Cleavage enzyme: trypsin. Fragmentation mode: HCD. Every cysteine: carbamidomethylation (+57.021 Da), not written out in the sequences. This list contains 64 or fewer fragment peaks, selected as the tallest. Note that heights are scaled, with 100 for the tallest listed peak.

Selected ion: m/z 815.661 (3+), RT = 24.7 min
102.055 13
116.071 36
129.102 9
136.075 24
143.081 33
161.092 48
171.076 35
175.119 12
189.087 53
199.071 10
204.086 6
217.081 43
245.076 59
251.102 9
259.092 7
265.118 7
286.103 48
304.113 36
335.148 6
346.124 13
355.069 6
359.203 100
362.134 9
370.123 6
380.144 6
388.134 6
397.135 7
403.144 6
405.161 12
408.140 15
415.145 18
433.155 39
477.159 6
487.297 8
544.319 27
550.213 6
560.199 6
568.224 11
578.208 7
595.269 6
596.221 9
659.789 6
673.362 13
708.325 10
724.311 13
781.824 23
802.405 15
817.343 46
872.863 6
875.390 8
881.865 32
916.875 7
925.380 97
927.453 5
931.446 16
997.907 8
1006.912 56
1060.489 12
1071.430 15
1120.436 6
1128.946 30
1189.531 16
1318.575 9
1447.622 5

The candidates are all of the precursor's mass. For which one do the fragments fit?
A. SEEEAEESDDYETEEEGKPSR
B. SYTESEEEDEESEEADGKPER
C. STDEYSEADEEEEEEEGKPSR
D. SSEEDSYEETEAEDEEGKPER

Answer C: STDEYSEADEEEEEEEGKPSR.

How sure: 0.99
Fragment ions: imm. E 102.055; imm. Y 136.075; a2 161.092; b2-H2O 171.076; y1 175.119; b2 189.087; internal-TD-H2O 199.071; internal-TD 217.081; internal-DE 245.076; internal-YS 251.102; internal-EE 259.092; b3-H2O 286.103; b3 304.113; internal-TDE 346.124; y3 359.203; internal-EYS-H2O 362.134; internal-EEE-H2O 370.123; internal-EYS 380.144; internal-EEE 388.134; internal-SEAD 403.144; a4 405.161; internal-DEY 408.140; b4-H2O 415.145; b4 433.155; y4 487.297; y5 544.319; a5 568.224; b5-H2O 578.208; y10^2+ 595.269; b5 596.221; y11^2+ 659.789; y6 673.362; y12^2+ 724.311; y13^2+ 781.824; y7 802.405; y14^2+ 817.343; y15-H2O^2+ 872.863; y15^2+ 881.865; y16-NH3^2+ 916.875; y16^2+ 925.380; y8 931.446; y17-H2O^2+ 997.907; y17^2+ 1006.912; y9 1060.489; y18^2+ 1071.430; y19-NH3^2+ 1120.436; y19^2+ 1128.946; y10 1189.531; y11 1318.575; y12 1447.622